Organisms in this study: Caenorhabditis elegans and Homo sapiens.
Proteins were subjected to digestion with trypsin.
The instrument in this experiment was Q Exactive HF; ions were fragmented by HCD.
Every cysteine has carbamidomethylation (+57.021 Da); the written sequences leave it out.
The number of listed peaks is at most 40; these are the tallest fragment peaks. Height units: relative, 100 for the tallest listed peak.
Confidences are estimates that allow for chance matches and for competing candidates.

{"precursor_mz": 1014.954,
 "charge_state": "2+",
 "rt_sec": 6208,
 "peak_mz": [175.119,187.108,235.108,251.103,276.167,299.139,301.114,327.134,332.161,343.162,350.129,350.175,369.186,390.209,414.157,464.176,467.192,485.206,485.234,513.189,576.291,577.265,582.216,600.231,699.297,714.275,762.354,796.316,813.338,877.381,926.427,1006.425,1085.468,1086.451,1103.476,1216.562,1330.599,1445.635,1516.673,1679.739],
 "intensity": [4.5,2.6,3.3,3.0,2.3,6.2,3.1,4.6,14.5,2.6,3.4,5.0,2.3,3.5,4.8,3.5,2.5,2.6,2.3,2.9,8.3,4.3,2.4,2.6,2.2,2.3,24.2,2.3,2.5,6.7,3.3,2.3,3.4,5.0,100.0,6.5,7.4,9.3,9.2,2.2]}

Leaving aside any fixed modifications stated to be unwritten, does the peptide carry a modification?
No modification to report.

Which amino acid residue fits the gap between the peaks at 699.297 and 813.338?
A gap of 114.041 fits asparagine (N), residue mass 114.043.

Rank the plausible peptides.
VSYYADNIPEDGEWNTR
Confidence: 99%

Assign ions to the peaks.
175.119 y1
187.108 b2
235.108 internal YA
251.103 internal SY
276.167 y2
299.139 internal YY-CO
301.114 internal ADN
327.134 internal YY
332.161 b3-H2O
343.162 internal DNI
350.175 b3
390.209 y3
464.176 internal YADN
485.206 internal SYYA
576.291 y4
699.297 b6
714.275 internal PEDGEW
762.354 y6
796.316 b7-NH3
813.338 b7
877.381 y7
926.427 b8
1006.425 y8
1085.468 y9-H2O
1086.451 y9-NH3
1103.476 y9
1216.562 y10
1330.599 y11
1445.635 y12
1516.673 y13
1679.739 y14

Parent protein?
Multidrug resistance-associated protein 5 (mrp-5, G5EE72, Caenorhabditis elegans), residues 1086 to 1102.

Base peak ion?
m/z 1103.476, ion y9, the last 9 residues (PEDGEWNTR), charge 1+.

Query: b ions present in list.
b2, b3, b6, b7 and b8.